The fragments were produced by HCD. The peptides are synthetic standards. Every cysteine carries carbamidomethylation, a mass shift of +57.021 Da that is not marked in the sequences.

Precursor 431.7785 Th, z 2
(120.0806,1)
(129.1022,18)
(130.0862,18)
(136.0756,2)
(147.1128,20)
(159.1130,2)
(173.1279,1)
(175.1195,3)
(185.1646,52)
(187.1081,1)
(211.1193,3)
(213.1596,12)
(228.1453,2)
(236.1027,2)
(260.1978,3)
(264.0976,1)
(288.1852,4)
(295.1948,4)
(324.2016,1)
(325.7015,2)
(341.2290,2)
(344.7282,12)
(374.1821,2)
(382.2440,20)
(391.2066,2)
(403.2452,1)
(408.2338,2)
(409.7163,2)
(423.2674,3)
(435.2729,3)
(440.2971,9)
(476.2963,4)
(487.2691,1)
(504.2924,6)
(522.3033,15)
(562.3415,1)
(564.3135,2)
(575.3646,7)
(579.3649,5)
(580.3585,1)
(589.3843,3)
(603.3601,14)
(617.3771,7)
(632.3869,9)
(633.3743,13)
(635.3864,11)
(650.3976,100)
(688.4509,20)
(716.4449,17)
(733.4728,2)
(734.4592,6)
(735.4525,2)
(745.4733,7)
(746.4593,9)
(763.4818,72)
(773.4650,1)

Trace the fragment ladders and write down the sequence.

The neutral mass of the precursor (m/z 431.7785, 2+) is 861.542 Da.

y series read C-terminus first; origin at water plus a proton (19.018):
y1 147.1128: +128.0950 = K
y2 260.1978: +113.0850 = L/I
y4 579.3649: +319.1671 = maybe R + Y; order not shown
y5 650.3976: +71.0327 = A
y6 763.4818: +113.0842 = L/I
The last y ion falls 99.07 short of MH+, which corresponds to V

With a proton (1.007) as the starting point, the b ladder from the N-terminus reads:
b2 213.1596: +212.1523 = maybe L/I + V; order not shown
b4 440.2971: +227.1375 = maybe A + R, or L/I + N, or Q + V; order not shown
b5 603.3601: +163.0630 = Y
b6 716.4449: +113.0848 = L/I
Spacing between the final b ion and MH+ minus water: 128.09 = K

Joining the ladders at b 440.2971 and y 579.3649: 156.11 = R

The match is VLARYLK (calculated mass 861.544 Da). The mass differences alone cannot distinguish L from I.

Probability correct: 99%
Peak assignments:
mz,ion
650.3976,y5
763.4818,y6
185.1646,a2
382.2440,y6^2+
147.1128,y1
688.4509,a6
130.0862,y1-NH3
129.1022,y1-H2O
716.4449,b6
603.3601,b5
633.3743,y5-NH3
213.1596,b2
440.2971,b4
746.4593,y6-NH3
575.3646,a5
504.2924,internal LARY
579.3649,y4
260.1978,y2
228.1453,internal AR
341.2290,internal LAR
136.0756,Y immonium
325.7015,y5^2+
391.2066,internal ARY